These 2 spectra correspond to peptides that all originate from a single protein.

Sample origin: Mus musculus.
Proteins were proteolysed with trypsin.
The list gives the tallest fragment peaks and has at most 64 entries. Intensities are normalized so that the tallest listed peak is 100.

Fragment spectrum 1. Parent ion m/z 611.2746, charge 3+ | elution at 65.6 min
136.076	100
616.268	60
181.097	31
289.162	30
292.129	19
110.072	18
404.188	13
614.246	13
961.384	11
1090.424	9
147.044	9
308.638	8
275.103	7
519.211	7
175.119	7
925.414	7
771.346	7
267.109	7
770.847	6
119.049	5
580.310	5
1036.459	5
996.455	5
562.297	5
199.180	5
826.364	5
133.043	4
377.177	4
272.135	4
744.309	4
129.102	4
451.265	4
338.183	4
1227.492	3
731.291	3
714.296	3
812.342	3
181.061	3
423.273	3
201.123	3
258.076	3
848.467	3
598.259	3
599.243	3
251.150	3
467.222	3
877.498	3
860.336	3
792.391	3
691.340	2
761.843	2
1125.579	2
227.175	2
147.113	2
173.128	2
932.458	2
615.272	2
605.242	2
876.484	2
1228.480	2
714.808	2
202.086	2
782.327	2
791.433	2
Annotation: 175.12: y1, 289.16: y2, 404.19: y3, 519.21: y4, 616.27: y5, 308.64: y5++, 731.29: y6, 860.34: y7, 961.38: y8, 1090.42: y9, 1227.49: y10, 614.25: y10++, 770.85: y13++, 292.13: b2, 272.14: y2-NH3, 598.26: y5-H2O, 599.24: y5-NH3, 605.24: y10-H2O++, 761.84: y13-H2O++, 826.36: y14-NH3++, 275.10: b2-NH3, 173.13: LS-CO internal, 201.12: LS internal, 251.15: IH internal, 267.11: HE internal, 338.18: SIH internal, 451.27: LSIH internal, 467.22: SIHE internal, 110.07: H immonium, 136.08: Y immonium, 771.35: y13++ M+1
Sequence: YQLSIHETEDPN[Deamidated]DNR - 0.99

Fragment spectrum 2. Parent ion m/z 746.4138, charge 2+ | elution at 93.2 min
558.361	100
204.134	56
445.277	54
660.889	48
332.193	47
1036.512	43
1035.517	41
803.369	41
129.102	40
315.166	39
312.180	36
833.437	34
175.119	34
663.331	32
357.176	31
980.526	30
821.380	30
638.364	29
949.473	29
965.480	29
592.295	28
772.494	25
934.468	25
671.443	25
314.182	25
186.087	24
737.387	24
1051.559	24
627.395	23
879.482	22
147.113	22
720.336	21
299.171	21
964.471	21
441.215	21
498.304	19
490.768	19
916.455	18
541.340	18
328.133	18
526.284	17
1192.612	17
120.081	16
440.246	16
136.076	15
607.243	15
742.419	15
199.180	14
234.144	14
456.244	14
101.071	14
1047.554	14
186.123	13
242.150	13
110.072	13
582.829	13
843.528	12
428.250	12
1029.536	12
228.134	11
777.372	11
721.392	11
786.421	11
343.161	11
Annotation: 147.11: y1, 204.13: y2, 332.19: y3, 445.28: y4, 558.36: y5, 671.44: y6, 772.49: y7, 843.53: y8, 498.30: b4, 720.34: b6, 821.38: b7, 934.47: b8, 1047.55: b9, 129.10: y1-H2O, 186.12: y2-H2O, 314.18: y3-H2O, 315.17: y3-NH3, 428.25: y4-NH3, 541.34: y5-NH3, 803.37: b7-H2O, 916.46: b8-H2O, 1029.54: b9-H2O, 199.18: a2, 299.17: LQG internal, 101.07: Q immonium
Sequence: ILDRC[Trioxidation]ATILLQGK - 0.85

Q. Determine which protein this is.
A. Sodium/potassium-transporting ATPase subunit alpha-3 (Atp1a3, Q6PIC6).

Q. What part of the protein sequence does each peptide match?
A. YQLSIHETEDPNDNR (478-492), ILDRCATILLQGK (504-516).

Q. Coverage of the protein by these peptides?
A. Residues covered: 28; residues in the protein: 1013; coverage: 3%.